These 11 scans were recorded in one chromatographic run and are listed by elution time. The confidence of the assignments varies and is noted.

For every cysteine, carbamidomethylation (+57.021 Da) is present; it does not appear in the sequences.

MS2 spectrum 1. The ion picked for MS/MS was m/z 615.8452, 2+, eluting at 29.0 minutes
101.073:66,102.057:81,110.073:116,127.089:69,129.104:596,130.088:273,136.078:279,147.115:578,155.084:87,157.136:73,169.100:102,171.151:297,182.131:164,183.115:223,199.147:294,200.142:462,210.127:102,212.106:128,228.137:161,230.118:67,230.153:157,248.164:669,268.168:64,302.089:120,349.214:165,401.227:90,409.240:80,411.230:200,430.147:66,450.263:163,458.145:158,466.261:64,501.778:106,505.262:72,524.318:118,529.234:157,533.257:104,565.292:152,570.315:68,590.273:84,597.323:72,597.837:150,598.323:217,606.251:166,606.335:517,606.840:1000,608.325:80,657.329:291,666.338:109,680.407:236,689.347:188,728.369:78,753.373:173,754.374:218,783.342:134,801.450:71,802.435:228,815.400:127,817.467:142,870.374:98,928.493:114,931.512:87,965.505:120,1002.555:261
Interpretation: QVANHGVLYTK isolated at M+1 - high
Mods: none
Intensity explained: 60%
Assignments: a1 = 101.073 | imm. H = 110.073 | y1-H2O = 129.104 | y1-NH3 = 130.088 | imm. Y = 136.078 | y1 = 147.115 | a2 = 200.142 | b2-H2O = 210.127 | b2 = 228.137 | y2-H2O = 230.153 | y2 = 248.164 | b8-H2O 2+ = 401.227 | y7 2+ = 409.240 | y3 = 411.230 | y8 2+ = 466.261 | y9 2+ = 501.778 | y4 = 524.318 | b5-NH3 = 533.257 | b6-NH3 = 590.273 | precursor-H2O 2+ = 606.335 | precursor-H2O 2+ isotope = 606.840 | y6 = 680.407 | b7-NH3 = 689.347 | b8-H2O = 801.450 | b8-NH3 = 802.435 | y7 = 817.467 | y8 = 931.512 | b9-NH3 = 965.505 | y9 = 1002.555

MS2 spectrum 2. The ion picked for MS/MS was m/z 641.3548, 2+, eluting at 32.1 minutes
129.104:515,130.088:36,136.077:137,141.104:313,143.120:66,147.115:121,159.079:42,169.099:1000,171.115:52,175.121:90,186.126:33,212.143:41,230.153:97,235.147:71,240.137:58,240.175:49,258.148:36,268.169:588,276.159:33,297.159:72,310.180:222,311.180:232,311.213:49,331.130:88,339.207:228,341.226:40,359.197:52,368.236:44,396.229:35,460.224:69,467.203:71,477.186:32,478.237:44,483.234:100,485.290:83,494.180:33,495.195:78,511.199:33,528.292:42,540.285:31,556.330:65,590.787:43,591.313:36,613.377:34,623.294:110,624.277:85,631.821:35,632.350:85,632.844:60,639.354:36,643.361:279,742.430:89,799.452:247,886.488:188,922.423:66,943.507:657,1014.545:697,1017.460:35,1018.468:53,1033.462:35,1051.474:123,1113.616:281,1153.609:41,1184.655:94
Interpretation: PAVAGSGVSAGGPVR - high
Mods: none
Intensity explained: 65%
Assignments: a2 = 141.104 | internal AV-CO = 143.120 | internal SA = 159.079 | b2 = 169.099 | internal AV = 171.115 | y1 = 175.121 | internal VSA-H2O = 240.137 | a3 = 240.175 | internal VSA = 258.148 | b3 = 268.169 | a4 = 311.213 | b4 = 339.207 | a5 = 368.236 | b5 = 396.229 | y5 = 485.290 | b7 = 540.285 | y6 = 556.330 | precursor-H2O 2+ = 632.350 | precursor-NH3 2+ = 632.844 | b8 = 639.354 | y7 = 643.361 | y8 = 742.430 | y9 = 799.452 | y10 = 886.488 | y11 = 943.507 | y12 = 1014.545 | y13 = 1113.616 | y14 = 1184.655

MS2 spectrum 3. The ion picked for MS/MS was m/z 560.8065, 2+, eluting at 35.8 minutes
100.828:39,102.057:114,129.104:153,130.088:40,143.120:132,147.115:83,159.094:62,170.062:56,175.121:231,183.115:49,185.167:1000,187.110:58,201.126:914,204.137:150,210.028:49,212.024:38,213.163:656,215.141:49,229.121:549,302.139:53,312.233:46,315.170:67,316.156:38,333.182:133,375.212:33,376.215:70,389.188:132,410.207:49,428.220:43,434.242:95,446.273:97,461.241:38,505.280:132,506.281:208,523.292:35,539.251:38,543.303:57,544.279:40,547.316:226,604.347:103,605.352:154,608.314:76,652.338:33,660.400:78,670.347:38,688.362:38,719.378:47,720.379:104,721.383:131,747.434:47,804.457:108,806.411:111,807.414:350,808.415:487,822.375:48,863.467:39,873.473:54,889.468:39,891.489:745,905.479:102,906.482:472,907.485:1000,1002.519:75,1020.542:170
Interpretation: VESGSITLEGK isolated at M+1 - high
Mods: none
Intensity explained: 36%
Assignments: imm. E = 102.057 | y1-H2O = 129.104 | y1-NH3 = 130.088 | y1 = 147.115 | y2-NH3 = 187.110 | a2 = 201.126 | y2 = 204.137 | b2 = 229.121 | y3-H2O = 315.170 | b3 = 316.156 | y3 = 333.182 | y5 = 547.316 | y6 = 660.400 | y7 = 747.434 | y8 = 804.457 | y9-H2O = 873.473 | y9 = 891.489 | y10-H2O = 1002.519 | y10 = 1020.542

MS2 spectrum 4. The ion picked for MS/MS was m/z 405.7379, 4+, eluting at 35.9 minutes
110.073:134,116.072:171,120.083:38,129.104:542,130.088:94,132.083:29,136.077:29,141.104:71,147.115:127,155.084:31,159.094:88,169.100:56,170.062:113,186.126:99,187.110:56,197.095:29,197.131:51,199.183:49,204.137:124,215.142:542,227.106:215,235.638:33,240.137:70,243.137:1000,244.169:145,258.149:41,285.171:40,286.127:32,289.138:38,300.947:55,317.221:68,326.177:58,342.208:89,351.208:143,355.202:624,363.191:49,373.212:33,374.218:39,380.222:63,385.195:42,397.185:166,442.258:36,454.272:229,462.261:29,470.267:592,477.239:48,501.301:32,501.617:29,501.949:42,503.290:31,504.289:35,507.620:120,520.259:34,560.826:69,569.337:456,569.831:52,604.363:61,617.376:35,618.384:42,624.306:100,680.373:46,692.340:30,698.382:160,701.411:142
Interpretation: VN(-nh3)VSVHTAKPGMVIGK - very low
Assignments: imm. H = 110.073 | y1-H2O = 129.104 | y1-NH3 = 130.088 | y1 = 147.115 | a2 = 169.100 | y2-H2O = 186.126 | y2-NH3 = 187.110 | b2 = 197.095 | y2 = 204.137 | y3 = 317.221 | y7 2+ = 351.208 | y11 3+ = 380.222 | y13 3+ = 442.258 | y10 2+ = 501.301 | y15 3+ = 507.620 | y11-H2O 2+ = 560.826 | y11 2+ = 569.831 | y6 = 604.363 | y7 = 701.411

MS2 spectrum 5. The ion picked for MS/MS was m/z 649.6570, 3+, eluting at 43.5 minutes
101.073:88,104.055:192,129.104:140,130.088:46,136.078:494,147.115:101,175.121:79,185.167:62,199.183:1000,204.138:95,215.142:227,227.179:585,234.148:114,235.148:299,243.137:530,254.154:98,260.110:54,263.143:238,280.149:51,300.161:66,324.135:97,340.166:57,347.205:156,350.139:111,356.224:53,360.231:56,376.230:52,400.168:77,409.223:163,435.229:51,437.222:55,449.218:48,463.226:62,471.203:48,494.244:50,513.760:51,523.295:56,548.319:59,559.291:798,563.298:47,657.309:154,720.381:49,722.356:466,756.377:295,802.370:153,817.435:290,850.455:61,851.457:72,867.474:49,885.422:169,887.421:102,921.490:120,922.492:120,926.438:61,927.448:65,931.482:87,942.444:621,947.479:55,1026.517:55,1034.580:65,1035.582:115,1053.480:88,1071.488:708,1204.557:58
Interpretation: ADHIGYVMQNPNQMISK isolated at M+1 - high
Mods: none
Intensity explained: 24%
Assignments: imm. Q = 101.073 | imm. M = 104.055 | y1-H2O = 129.104 | y1-NH3 = 130.088 | imm. Y = 136.078 | y1 = 147.115 | y2 = 234.148 | b3 = 324.135 | internal QNP = 340.166 | y7 2+ = 409.223 | b4 = 437.222 | b5 = 494.244 | b6 = 657.309 | y6 = 720.381 | b7 = 756.377 | y7 = 817.435 | b8 = 887.421 | y8 = 931.482

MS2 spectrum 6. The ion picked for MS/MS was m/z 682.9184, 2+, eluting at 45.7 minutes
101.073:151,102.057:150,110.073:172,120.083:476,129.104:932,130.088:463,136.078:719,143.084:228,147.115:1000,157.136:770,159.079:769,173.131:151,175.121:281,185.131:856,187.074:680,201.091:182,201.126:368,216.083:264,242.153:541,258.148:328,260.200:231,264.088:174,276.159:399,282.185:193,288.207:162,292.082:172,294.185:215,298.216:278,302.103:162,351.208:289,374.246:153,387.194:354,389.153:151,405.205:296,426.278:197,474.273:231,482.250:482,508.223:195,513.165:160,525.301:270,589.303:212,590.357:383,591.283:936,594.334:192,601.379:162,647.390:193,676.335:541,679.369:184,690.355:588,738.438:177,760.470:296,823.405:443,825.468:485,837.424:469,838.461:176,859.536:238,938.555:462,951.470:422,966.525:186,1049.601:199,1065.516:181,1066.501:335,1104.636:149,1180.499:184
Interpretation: AIIQLSHNLNIK isolated at M+1 - high
Mods: none
Intensity explained: 34%
Protein: EAL domain-containing protein (CKN69_05685, A0A7Z8CYS3)
Assignments: imm. Q = 101.073 | imm. H = 110.073 | y1-H2O = 129.104 | y1-NH3 = 130.088 | y1 = 147.115 | a2 = 157.136 | b2 = 185.131 | y2 = 260.200 | b3 = 298.216 | y3 = 374.246 | b4 = 426.278 | y9-NH3 2+ = 525.301 | y10 2+ = 590.357 | y5 = 601.379 | y6 = 738.438 | y7 = 825.468 | y8 = 938.555 | y9-NH3 = 1049.601 | b10 = 1104.636

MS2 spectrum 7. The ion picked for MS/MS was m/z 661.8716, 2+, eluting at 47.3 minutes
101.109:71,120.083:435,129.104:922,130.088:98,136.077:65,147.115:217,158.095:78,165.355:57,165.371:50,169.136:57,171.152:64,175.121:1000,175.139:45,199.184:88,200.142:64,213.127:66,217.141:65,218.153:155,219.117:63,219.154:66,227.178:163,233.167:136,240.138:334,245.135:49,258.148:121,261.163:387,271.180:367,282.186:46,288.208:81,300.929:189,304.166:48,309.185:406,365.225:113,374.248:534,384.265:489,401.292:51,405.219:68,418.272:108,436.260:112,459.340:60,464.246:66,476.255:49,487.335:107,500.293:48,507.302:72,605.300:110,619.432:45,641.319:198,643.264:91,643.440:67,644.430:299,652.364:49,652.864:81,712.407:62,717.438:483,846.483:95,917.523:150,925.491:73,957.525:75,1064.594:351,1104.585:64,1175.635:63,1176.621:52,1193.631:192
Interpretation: KEFAEPLAAFAK isolated at M+1 - high
Mods: none
Intensity explained: 45%
Protein: 2-succinyl-5-enolpyruvyl-6-hydroxy-3-cyclohexene-1-carboxylate synthase (menD, A0A7Z8CZF7)
Assignments: a1 = 101.109 | imm. F = 120.083 | y1-H2O = 129.104 | y1-NH3 = 130.088 | y1 = 147.115 | y2-H2O = 200.142 | y2 = 218.153 | b2-H2O = 240.138 | b2 = 258.148 | internal PLA = 282.186 | y3 = 365.225 | b3 = 405.219 | y4 = 436.260 | b4 = 476.255 | internal PLAAF = 500.293 | y5 = 507.302 | b5 = 605.300 | precursor-H2O 2+ = 652.364 | precursor-NH3 2+ = 652.864 | y7 = 717.438 | y8 = 846.483 | y9 = 917.523 | b9 = 957.525 | y10 = 1064.594 | b10 = 1104.585 | b11 = 1175.635 | y11-NH3 = 1176.621 | y11 = 1193.631

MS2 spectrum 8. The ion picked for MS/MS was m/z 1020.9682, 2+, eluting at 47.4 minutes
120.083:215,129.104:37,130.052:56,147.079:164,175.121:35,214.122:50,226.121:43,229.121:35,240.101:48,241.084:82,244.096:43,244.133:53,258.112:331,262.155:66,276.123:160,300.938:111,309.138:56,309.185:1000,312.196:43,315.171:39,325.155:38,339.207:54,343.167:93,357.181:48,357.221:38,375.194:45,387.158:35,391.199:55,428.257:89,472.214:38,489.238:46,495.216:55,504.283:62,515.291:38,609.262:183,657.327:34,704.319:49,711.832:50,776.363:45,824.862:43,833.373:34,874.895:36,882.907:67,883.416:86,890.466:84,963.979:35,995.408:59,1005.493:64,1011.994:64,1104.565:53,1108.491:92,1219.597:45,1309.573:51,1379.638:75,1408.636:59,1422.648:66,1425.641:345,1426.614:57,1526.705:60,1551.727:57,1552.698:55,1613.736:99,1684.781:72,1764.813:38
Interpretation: GNHWNPSSDISNIENVEQ isolated at M+1 - high
Mods: none
Intensity explained: 38%
Assignments: y1-NH3 = 130.052 | y1 = 147.079 | y2-H2O = 258.112 | y2 = 276.123 | b3 = 309.138 | internal ISN = 315.171 | internal ENV-H2O = 325.155 | internal ENV = 343.167 | y3-H2O = 357.181 | y3 = 375.194 | internal PSSD = 387.158 | internal ISNI = 428.257 | y4-NH3 = 472.214 | y4 = 489.238 | b4 = 495.216 | b5 = 609.262 | b13 2+ = 711.832 | b14 2+ = 776.363 | b15-NH3 2+ = 824.862 | b15 2+ = 833.373 | b16 2+ = 882.907 | b16 2+ isotope = 883.416 | b9 = 995.408 | b10 = 1108.491 | b12 = 1309.573 | b13 = 1422.648 | b16 = 1764.813

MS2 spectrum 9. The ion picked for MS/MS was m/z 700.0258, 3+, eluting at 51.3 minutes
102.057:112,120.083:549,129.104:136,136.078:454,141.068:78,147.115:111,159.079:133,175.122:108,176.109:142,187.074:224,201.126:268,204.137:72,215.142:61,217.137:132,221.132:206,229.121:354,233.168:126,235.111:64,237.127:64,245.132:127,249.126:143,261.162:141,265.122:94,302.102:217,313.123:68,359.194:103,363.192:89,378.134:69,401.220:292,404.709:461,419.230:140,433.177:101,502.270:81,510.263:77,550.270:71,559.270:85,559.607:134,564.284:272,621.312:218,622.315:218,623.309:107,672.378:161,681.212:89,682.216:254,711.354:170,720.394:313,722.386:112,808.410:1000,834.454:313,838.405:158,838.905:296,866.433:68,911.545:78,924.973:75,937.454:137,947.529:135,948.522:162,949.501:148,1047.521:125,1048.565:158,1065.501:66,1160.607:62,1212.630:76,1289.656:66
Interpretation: FTGQGEKLDALEPFYPER isolated at M+1 - fairly high
Mods: none
Intensity explained: 39%
Protein: Signal recognition particle protein (ffh, A0A2R8A0P3)
Assignments: imm. E = 102.057 | imm. F = 120.083 | imm. Y = 136.078 | y1 = 175.122 | a2 = 221.132 | b2 = 249.126 | y3 = 401.220 | y6 2+ = 404.709 | y4 = 564.284 | y5 = 711.354 | y6 = 808.410 | y16 2+ = 924.973 | y7 = 937.454 | b10 = 1047.521 | b11 = 1160.607 | b12 = 1289.656

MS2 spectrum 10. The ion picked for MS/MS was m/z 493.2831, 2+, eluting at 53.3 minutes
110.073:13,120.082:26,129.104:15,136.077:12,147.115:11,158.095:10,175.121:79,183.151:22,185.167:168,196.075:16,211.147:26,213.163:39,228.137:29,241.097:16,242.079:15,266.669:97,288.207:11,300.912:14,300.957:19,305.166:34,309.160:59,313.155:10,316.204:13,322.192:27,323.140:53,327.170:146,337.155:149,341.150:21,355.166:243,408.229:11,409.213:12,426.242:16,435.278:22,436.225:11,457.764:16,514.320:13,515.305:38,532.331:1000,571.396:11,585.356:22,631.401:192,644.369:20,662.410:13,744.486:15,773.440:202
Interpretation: D(-h2o)GSIVPIFR - low; or DGS(-h2o)IVPIFR - low
Assignments for the leading candidate: imm. F = 120.082 | y1-NH3 = 158.095 | y1 = 175.121 | internal PI-CO = 183.151 | internal IV-CO = 185.167 | internal PI = 211.147 | internal IV = 213.163 | b3 = 242.079 | y4 2+ = 266.669 | y2-NH3 = 305.166 | y5 2+ = 316.204 | y2 = 322.192 | a4 = 327.170 | b4-H2O = 337.155 | b4 = 355.166 | y3 = 435.278 | b5-H2O = 436.225 | y4-H2O = 514.320 | y4-NH3 = 515.305 | y4 = 532.331 | y5 = 631.401 | y6 = 744.486

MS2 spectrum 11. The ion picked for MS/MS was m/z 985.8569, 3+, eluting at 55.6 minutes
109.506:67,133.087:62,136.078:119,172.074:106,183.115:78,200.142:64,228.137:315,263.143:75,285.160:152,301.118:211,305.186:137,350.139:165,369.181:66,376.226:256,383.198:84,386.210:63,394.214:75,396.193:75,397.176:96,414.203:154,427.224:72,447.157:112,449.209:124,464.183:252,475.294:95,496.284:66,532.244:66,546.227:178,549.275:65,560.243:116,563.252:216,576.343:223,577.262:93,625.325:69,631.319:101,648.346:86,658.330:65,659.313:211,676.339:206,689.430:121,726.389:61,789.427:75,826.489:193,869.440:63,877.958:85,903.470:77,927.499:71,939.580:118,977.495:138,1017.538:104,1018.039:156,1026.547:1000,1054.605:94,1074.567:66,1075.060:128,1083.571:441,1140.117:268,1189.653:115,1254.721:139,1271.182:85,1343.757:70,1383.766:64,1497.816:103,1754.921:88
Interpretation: INGEYVINPTVEQNELSDIHLTVAGTK isolated at M+1 - high
Mods: none
Intensity explained: 81%
Protein: Polyribonucleotide nucleotidyltransferase (pnp, A0A7Z8CYB3)
Assignments: imm. Y = 136.078 | internal NG = 172.074 | a2 = 200.142 | b2 = 228.137 | internal YV = 263.143 | b3 = 285.160 | internal NGE = 301.118 | y3 = 305.186 | internal GEY = 350.139 | y4 = 376.226 | a4 = 386.210 | b4-H2O = 396.193 | b4-NH3 = 397.176 | b4 = 414.203 | internal PTVE = 427.224 | internal GEYV = 449.209 | internal NGEY = 464.183 | y5 = 475.294 | b5-NH3 = 560.243 | y6 = 576.343 | a6 = 648.346 | b6-H2O = 658.330 | b6-NH3 = 659.313 | b6 = 676.339 | y7 = 689.430 | b7 = 789.427 | y8 = 826.489 | y16-NH3 2+ = 869.440 | y16 2+ = 877.958 | b8 = 903.470 | y17 2+ = 927.499 | y9 = 939.580 | y19-H2O 2+ = 1017.538 | y19-NH3 2+ = 1018.039 | y19 2+ = 1026.547 | y10 = 1054.605 | y20-H2O 2+ = 1074.567 | y20-NH3 2+ = 1075.060 | y20 2+ = 1083.571 | y21 2+ = 1140.117 | y22 2+ = 1189.653 | y12 = 1254.721 | y23 2+ = 1271.182 | y13 = 1383.766 | y14 = 1497.816 | y16 = 1754.921

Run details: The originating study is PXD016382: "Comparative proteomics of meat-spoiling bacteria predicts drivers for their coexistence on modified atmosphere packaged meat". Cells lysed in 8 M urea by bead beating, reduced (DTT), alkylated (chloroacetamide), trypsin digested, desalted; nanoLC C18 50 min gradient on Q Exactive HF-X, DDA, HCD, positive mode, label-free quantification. Sample details: material: bacterial cells; medium: meat simulation medium; time: exponential growth phase. Digestion was done with trypsin. Tandem mass spectra were obtained on Q Exactive HF-X by means of HCD fragmentation.